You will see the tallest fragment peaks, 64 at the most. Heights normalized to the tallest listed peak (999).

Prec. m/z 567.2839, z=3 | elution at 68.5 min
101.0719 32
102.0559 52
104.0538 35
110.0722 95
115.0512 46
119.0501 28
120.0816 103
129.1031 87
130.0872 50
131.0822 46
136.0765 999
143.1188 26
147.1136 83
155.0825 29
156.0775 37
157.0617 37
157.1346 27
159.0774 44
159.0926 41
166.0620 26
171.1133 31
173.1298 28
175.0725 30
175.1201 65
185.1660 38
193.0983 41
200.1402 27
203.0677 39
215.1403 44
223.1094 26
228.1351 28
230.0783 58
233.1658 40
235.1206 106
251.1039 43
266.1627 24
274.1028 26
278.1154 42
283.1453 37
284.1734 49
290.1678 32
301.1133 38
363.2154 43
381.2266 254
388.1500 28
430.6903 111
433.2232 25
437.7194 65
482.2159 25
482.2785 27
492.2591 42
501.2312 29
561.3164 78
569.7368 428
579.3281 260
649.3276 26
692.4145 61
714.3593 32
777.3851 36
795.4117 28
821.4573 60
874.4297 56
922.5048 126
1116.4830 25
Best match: GGYSADNLTEIPTPHK
Certainty: 0.99
Mods: none; Molecular formula: C74H114N20O26; Monoisotopic mass: 1698.8213 Da; Mass error: +5.0 ppm; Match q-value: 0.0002; Precursor neutral mass: 1698.830 Da; Order not shown by the fragments: S4-L8
Fragment ions:
101.0719 32 unassigned
102.0559 52 immonium E
104.0538 35 unassigned
110.0722 95 immonium H
115.0512 46 b2
119.0501 28 unassigned
120.0816 103 unassigned
129.1031 87 y1-H2O
130.0872 50 y1-NH3
131.0822 46 internal-SA-CO
136.0765 999 immonium Y
143.1188 26 unassigned
147.1136 83 y1
155.0825 29 unassigned
156.0775 37 unassigned
157.0617 37 unassigned
157.1346 27 unassigned
159.0774 44 internal-SA
159.0926 41 unassigned
166.0620 26 unassigned
171.1133 31 unassigned
173.1298 28 unassigned
175.0725 30 unassigned
175.1201 65 unassigned
185.1660 38 unassigned
193.0983 41 unassigned
200.1402 27 internal-NL-CO
203.0677 39 unassigned
215.1403 44 internal-LT
223.1094 26 internal-YS-CO
228.1351 28 internal-NL
230.0783 58 internal-DN
233.1658 40 unassigned
235.1206 106 internal-PH
251.1039 43 internal-YS
266.1627 24 y2-H2O
274.1028 26 internal-SAD
278.1154 42 b3
283.1453 37 unassigned
284.1734 49 y2
290.1678 32 y5 2+
301.1133 38 internal-ADN
363.2154 43 y3-H2O
381.2266 254 y3
388.1500 28 internal-SADN
430.6903 111 unassigned
433.2232 25 internal-PTPH
437.7194 65 unassigned
482.2159 25 unassigned
482.2785 27 y4
492.2591 42 unassigned
501.2312 29 unassigned
561.3164 78 y5-H2O
569.7368 428 unassigned
579.3281 260 y5
649.3276 26 unassigned
692.4145 61 y6
714.3593 32 unassigned
777.3851 36 unassigned
795.4117 28 unassigned
821.4573 60 y7
874.4297 56 unassigned
922.5048 126 y8
1116.4830 25 unassigned

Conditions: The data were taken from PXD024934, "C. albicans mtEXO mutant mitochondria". Species of origin: Candida albicans. Conditions of this sample: material: isolated mitochondria; extract: FASP trypsin digest. Protease: trypsin. Spectra from LTQ Orbitrap Elite, fragmentation method HCD.